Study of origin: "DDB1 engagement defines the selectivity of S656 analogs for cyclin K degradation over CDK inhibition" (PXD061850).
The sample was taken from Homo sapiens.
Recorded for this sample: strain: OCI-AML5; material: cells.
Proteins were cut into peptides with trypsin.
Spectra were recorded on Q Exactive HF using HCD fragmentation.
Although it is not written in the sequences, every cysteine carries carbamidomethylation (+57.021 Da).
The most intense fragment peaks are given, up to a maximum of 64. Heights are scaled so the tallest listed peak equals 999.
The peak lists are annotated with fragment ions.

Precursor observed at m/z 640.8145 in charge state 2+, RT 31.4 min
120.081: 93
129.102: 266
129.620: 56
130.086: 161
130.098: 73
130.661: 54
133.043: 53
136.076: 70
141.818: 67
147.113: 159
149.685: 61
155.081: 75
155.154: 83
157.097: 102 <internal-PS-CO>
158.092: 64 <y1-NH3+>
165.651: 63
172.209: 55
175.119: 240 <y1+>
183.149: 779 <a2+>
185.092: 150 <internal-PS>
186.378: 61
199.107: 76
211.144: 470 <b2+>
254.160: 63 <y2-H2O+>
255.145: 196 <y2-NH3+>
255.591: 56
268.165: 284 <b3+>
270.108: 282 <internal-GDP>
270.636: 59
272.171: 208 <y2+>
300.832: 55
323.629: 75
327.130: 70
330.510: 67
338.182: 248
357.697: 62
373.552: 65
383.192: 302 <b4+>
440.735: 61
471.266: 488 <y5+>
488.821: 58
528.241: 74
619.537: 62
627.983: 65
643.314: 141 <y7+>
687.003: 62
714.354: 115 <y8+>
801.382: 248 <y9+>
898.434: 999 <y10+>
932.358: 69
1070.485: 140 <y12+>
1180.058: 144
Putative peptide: [+26.0157]-LAGDPSAGDGAAPR
P(correct): 0.85
Mods: an acetaldehyde adduct on the N-terminus
Precursor error: -1.0 ppm
Share of listed intensity explained: 65%
Bond coverage: 9 of 13
Protein match: Chronophin (PDXP, Q96GD0)
Observed mass: 1279.614 Da